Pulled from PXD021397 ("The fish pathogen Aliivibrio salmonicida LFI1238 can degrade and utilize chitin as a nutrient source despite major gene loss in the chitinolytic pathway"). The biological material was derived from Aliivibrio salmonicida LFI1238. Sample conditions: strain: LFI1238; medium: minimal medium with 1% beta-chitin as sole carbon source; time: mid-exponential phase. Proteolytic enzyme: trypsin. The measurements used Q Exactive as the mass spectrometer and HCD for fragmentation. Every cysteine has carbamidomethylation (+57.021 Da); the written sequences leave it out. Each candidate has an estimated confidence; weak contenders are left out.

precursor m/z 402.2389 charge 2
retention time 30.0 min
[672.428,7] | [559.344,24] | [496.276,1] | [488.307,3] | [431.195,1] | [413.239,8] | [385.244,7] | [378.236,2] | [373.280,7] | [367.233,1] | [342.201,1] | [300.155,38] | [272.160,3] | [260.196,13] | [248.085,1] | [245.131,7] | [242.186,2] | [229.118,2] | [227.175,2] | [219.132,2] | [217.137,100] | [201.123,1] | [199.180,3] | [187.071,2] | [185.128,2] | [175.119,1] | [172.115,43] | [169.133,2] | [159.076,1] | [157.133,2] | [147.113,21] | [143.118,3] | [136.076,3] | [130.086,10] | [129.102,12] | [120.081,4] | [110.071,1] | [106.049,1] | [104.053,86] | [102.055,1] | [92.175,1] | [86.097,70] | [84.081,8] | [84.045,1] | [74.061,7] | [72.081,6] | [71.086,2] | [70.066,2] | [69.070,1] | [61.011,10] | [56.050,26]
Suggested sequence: MIADLIK, probability 0.99
Mass error: +1.2 ppm
Bonds covered: 6 of 6
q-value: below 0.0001
From protein: Amino acid biosynthesis aminotransferase (VSAL_II0789, B6ES58)
Position in protein: 106-112
Protein's organism: Aliivibrio salmonicida
Neutral mass: 802.463 Da
Marked peaks: 217.14 [a2] | 104.05 [M immonium] | 86.10 [L/I immonium] | 300.16 [IAD internal] | 559.34 [y5] | 147.11 [y1] | 260.20 [y2] | 129.10 [y1-H2O] | 130.09 [y1-NH3] | 84.08 [K-NH3 immonium] | 413.24 [IADL internal] | 672.43 [y6] | 245.13 [b2] | 373.28 [y3] | 199.18 [LI-CO internal] | 488.31 [y4] | 187.07 [AD internal] | 229.12 [DL internal] | 157.13 [IA-CO internal] | 185.13 [IA internal] | 227.18 [LI internal] | 242.19 [y2-H2O] | 201.12 [DL-CO internal] | 342.20 [DLI internal] | 431.20 [b4] | 159.08 [AD-CO internal]